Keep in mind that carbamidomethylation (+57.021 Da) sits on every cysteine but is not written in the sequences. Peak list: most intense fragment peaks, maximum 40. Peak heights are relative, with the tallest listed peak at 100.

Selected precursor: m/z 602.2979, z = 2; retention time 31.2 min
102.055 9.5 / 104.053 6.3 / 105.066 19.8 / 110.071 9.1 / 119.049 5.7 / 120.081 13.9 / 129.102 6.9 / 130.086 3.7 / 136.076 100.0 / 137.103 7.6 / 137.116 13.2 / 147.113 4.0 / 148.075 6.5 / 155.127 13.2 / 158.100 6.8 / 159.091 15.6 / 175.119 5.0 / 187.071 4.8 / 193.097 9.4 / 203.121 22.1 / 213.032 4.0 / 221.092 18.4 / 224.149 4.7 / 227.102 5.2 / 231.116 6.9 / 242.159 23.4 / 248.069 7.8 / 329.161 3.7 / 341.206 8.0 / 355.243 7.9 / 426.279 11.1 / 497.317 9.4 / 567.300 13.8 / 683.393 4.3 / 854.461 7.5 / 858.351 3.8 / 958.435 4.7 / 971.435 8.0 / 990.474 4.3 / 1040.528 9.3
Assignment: YGEGNWAAISK[Label:13C(6)15N(2)], probability 99%
Mods: a heavy SILAC label on K11
Share of listed intensity explained: 59%
Backbone bonds with an ion: 9 of 10
Organism: Homo sapiens
Observed mass: 1202.581 Da
Fragment annotation:
102.055 9.5 "immonium E" / 104.053 6.3 "n/a" / 105.066 19.8 "n/a" / 110.071 9.1 "n/a" / 119.049 5.7 "n/a" / 120.081 13.9 "n/a" / 129.102 6.9 "n/a" / 130.086 3.7 "n/a" / 136.076 100.0 "immonium Y" / 137.103 7.6 "n/a" / 137.116 13.2 "y1-H2O" / 147.113 4.0 "n/a" / 148.075 6.5 "n/a" / 155.127 13.2 "y1" / 158.100 6.8 "n/a" / 159.091 15.6 "immonium W" / 175.119 5.0 "n/a" / 187.071 4.8 "internal GE" / 193.097 9.4 "a2" / 203.121 22.1 "n/a" / 213.032 4.0 "n/a" / 221.092 18.4 "b2" / 224.149 4.7 "y2-H2O" / 227.102 5.2 "n/a" / 231.116 6.9 "n/a" / 242.159 23.4 "y2" / 248.069 7.8 "n/a" / 329.161 3.7 "internal WAA" / 341.206 8.0 "n/a" / 355.243 7.9 "y3" / 426.279 11.1 "y4" / 497.317 9.4 "y5" / 567.300 13.8 "n/a" / 683.393 4.3 "y6" / 854.461 7.5 "y8" / 858.351 3.8 "n/a" / 958.435 4.7 "n/a" / 971.435 8.0 "n/a" / 990.474 4.3 "n/a" / 1040.528 9.3 "y10"

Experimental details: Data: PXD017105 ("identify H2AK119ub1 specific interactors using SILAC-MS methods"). The sample derives from Homo sapiens. Experimental condition: strain: HEK293T; material: nuclear extract pull-down; extract: mononucleosome pull-down, in-gel digest; bait: H2AK119ub1 mononucleosome and unmodified H2A mononucleosome mixed. The proteins were cleaved with trypsin. Setup: Q Exactive, HCD.